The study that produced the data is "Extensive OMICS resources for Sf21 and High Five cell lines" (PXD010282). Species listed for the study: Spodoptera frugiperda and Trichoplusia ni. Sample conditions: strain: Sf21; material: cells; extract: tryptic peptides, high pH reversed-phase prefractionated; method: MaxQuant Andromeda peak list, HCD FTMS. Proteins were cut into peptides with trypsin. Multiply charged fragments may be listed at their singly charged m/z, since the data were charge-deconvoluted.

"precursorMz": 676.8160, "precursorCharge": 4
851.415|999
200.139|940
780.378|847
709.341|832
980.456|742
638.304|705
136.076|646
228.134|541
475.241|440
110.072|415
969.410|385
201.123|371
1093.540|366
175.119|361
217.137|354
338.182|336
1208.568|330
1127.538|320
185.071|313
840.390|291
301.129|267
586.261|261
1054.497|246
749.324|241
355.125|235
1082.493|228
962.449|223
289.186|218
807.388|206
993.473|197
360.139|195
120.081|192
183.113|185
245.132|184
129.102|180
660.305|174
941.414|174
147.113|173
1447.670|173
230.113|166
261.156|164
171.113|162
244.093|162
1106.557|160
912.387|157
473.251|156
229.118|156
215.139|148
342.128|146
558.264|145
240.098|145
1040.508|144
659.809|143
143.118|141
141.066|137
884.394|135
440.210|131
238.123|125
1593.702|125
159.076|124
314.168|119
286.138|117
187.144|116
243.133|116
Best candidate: LGDYHYYGLGTQQDLEAAAYHYR [high]
Modifications: none
Precursor mass error: -0.2 ppm
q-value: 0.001
Precursor neutral mass: 2703.235 Da
Residues the ladder does not order: L1-G2, Y4-H5, G10-Q13
Labelled peaks:
851.415|999 = y(7)+
200.139|940 = none
780.378|847 = y(6)+
709.341|832 = y(5)+
980.456|742 = y(8)+
638.304|705 = y(4)+
136.076|646 = imm(Y)
228.134|541 = internal GLG
475.241|440 = y(3)+
110.072|415 = imm(H)
969.410|385 = b(8)+
201.123|371 = internal DL-CO
1093.540|366 = y(9)+
175.119|361 = y(1)+
217.137|354 = none
338.182|336 = y(2)+
1208.568|330 = y(10)+
1127.538|320 = none
185.071|313 = none
840.390|291 = none
301.129|267 = internal YH
586.261|261 = b(5)+
1054.497|246 = a(9)+
749.324|241 = b(6)+
355.125|235 = none
1082.493|228 = b(9)+
962.449|223 = y(8)-H2O+
289.186|218 = none
807.388|206 = none
993.473|197 = none
360.139|195 = none
120.081|192 = none
183.113|185 = none
245.132|184 = none
129.102|180 = none
660.305|174 = y(11)-NH3++
941.414|174 = a(8)+
147.113|173 = none
1447.670|173 = y(12)-NH3+
230.113|166 = internal TQ
261.156|164 = none
171.113|162 = b(2)+
244.093|162 = internal QD
1106.557|160 = none
912.387|157 = b(7)+
473.251|156 = none
229.118|156 = internal DL
215.139|148 = internal LE-CO
342.128|146 = none
558.264|145 = a(5)+
240.098|145 = none
1040.508|144 = none
659.809|143 = y(11)-H2O++
143.118|141 = a(2)+
141.066|137 = internal GT-H2O
884.394|135 = a(7)+
440.210|131 = none
238.123|125 = y(3)++
1593.702|125 = b(14)-H2O+
159.076|124 = internal GT
314.168|119 = none
286.138|117 = b(3)+
187.144|116 = none
243.133|116 = internal LE